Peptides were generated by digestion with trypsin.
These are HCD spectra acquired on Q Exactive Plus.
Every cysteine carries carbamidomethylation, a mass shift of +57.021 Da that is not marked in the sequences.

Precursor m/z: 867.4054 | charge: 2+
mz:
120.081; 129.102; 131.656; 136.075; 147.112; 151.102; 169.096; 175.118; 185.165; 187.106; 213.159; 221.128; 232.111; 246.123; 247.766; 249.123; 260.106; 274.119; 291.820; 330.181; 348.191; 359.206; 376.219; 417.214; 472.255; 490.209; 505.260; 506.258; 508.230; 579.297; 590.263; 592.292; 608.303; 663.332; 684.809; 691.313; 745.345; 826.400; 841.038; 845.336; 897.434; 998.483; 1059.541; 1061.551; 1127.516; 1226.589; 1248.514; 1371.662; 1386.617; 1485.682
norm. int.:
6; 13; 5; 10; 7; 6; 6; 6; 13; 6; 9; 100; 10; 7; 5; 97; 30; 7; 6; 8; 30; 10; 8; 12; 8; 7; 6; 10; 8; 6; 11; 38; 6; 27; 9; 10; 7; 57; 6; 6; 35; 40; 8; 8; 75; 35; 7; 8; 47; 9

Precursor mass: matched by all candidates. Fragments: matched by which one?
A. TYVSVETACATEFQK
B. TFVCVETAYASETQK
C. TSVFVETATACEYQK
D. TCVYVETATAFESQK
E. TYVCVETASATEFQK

B (TFVCVETAYASETQK). Count of matched b and y ions: 1 for A, 15 for B, 2 for C, 1 for D and 1 for E.

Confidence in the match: 99%
What each peak is:
- 221.13: a2
- 249.12: b2
- 1127.52: y10
- 826.40: y7
- 1386.62: y12
- 998.48: y9
- 592.29: y5
- 1226.59: y11
- 897.43: y8
- 260.11: internal VC
- 348.19: b3
- 663.33: y6
- 129.10: y1-H2O
- 136.08: Imm-Y
- 232.11: internal VC-CO
- 1485.68: y13
- 684.81: y12-H2O^2+
- 330.18: b3-H2O
- 508.23: b4
- 376.22: y3
- 147.11: y1
- 490.21: b4-H2O
- 505.26: y4
- 120.08: Imm-F